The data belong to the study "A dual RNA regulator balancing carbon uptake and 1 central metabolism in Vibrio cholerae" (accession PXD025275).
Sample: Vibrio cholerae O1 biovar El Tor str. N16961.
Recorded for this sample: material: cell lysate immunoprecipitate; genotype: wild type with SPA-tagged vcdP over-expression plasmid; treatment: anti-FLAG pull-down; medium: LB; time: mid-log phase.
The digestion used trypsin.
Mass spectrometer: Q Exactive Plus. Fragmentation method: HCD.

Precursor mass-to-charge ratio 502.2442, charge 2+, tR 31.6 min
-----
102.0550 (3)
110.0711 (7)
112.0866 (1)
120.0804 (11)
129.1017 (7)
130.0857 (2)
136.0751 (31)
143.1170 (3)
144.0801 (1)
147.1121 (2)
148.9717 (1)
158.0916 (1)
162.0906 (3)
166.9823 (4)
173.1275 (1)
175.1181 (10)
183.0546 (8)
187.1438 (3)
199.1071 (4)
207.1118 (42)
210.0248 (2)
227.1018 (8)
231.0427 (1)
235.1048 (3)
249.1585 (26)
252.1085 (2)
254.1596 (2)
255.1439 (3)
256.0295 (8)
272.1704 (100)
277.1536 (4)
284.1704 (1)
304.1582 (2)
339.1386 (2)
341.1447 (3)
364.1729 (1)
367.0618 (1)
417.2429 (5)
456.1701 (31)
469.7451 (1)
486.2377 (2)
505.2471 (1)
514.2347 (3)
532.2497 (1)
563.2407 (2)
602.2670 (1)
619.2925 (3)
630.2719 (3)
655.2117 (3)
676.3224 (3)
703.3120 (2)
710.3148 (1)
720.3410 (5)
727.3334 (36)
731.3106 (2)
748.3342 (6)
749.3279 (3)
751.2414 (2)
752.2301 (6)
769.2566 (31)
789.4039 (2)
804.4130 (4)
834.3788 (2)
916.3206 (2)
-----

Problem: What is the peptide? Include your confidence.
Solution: IYPENDPR
Probability: 0.98

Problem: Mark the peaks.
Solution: 102.0550 -> immonium E | 112.0866 -> immonium R-NH3 | 136.0751 -> immonium Y | 158.0916 -> y1-NH3+ | 175.1181 -> y1+ | 199.1071 -> internal PE-CO | 227.1018 -> internal PE | 249.1585 -> a2+ | 254.1596 -> y2-H2O+ | 255.1439 -> y2-NH3+ | 272.1704 -> y2+ | 277.1536 -> b2+ | 341.1447 -> internal PEN | 364.1729 -> y6++ | 456.1701 -> internal PEND | 727.3334 -> y6+

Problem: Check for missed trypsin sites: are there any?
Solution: No site was missed.